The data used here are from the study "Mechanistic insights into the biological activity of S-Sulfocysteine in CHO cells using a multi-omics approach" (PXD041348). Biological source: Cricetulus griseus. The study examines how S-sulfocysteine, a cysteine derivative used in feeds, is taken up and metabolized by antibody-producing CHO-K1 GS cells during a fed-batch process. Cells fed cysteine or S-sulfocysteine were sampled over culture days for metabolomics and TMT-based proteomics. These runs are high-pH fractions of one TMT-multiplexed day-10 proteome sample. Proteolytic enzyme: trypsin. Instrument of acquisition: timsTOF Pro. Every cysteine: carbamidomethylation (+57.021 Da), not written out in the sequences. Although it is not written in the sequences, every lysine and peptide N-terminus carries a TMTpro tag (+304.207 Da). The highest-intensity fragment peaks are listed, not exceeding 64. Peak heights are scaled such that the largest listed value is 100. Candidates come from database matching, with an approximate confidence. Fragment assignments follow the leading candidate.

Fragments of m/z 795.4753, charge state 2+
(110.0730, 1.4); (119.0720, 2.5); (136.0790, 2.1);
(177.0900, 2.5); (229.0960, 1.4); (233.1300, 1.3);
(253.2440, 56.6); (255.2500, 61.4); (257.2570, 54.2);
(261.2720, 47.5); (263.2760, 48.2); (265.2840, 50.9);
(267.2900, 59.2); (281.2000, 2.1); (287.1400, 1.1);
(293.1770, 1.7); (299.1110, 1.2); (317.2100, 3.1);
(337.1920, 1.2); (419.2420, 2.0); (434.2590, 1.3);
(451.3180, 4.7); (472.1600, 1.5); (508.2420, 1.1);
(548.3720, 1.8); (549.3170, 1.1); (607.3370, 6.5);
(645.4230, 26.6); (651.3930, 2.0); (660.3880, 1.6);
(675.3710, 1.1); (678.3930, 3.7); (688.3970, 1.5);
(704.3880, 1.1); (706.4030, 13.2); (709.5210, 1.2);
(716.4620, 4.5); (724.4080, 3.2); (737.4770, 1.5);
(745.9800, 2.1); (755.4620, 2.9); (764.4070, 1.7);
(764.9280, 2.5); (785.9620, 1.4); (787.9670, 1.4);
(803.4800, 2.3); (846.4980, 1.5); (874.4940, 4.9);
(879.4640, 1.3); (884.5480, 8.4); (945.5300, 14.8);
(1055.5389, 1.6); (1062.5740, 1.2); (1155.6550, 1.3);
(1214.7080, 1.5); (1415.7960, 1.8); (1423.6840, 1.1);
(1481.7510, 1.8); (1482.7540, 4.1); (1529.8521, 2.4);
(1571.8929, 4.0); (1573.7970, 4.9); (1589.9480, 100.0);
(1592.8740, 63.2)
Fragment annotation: y1 at 451.32, y2 at 548.37, y3 at 645.42, y4 at 716.46, y6 at 884.55, y10 at 1214.71, b4 at 607.34, b5 at 706.40, b7 at 874.49, b8 at 945.53, b5-H2O at 688.40, a7 at 846.50, p at 1589.95
Likeliest peptide: ASGSVPAAPPK, probability 90%
Mods: only the fixed ones; Formula: C59[13C]14H122N14[15N]4O20; Cleavages seen: 7 of 10; Neutral mass: 1588.936 Da; Residues the ladder does not order: S2-S4, P6-A7